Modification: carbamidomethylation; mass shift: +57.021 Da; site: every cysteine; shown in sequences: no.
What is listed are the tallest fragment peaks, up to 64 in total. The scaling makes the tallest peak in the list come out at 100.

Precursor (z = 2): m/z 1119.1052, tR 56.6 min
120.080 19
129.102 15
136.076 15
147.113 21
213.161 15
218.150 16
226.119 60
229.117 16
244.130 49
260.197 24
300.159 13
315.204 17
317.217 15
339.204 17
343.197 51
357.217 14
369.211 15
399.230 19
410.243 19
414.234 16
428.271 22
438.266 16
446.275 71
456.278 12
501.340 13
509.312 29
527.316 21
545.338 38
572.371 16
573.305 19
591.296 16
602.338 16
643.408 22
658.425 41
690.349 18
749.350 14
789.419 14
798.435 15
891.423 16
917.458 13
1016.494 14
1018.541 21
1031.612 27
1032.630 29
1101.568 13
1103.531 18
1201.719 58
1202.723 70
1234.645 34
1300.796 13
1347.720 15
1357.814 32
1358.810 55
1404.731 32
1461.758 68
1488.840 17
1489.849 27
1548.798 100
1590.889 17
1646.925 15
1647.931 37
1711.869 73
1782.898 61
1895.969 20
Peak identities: y1+ (147.113), y2+ (218.150), y3+ (317.217), y5+ (501.340), y6+ (572.371), y7+ (643.408), y11+ (1031.612), y13+ (1201.719), y14+ (1300.796), y15+ (1357.814), y16+ (1488.840), y18+ (1646.925), b2+ (229.117), b3+ (300.159), b8+ (749.350), y1-H2O+ (129.102), imm(F) (120.080), y13+ isotope (1202.723), y16+ isotope (1489.849)
Top hit: LDAGSFGTMGVGLGFAIAAALVAK
Confidence: almost certain
Elemental formula: C102H165N25O29S
Monoisotopic mass: 2236.1926 Da
Intensity explained: 25%
Bond coverage: 14 of 23
Source protein: 2-hydroxyacyl-CoA lyase 1 (Hacl1, Q9QXE0)
Residues: 421-444
Precursor neutral mass: 2236.196 Da
Another precursor seems to contribute: GSVVLAYSGGLDTSCILVWLK/2 at m/z 1119.60, with b3+ (244.130), y2+ (260.197), b4+ (343.197), y3+ (446.275), b5+ (456.278), b6+ (527.316), y5+ (658.425), y10+ (1234.645), y14+ (1548.798), y15+ (1711.869), y16+ (1782.898)

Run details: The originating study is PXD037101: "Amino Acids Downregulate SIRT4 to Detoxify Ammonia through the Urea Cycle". Source organism: Mus musculus. The study asks how amino acids regulate ammonia removal and shows that SIRT4 removes lysine carbamylation from ornithine transcarbamylase (OTC K307) to inactivate it. These two runs are carbamyl-lysine-enriched peptide analyses of mouse liver, used to screen for carbamylated proteins. Proteolysis: trypsin. Spectra from Orbitrap Fusion Lumos, fragmentation method HCD.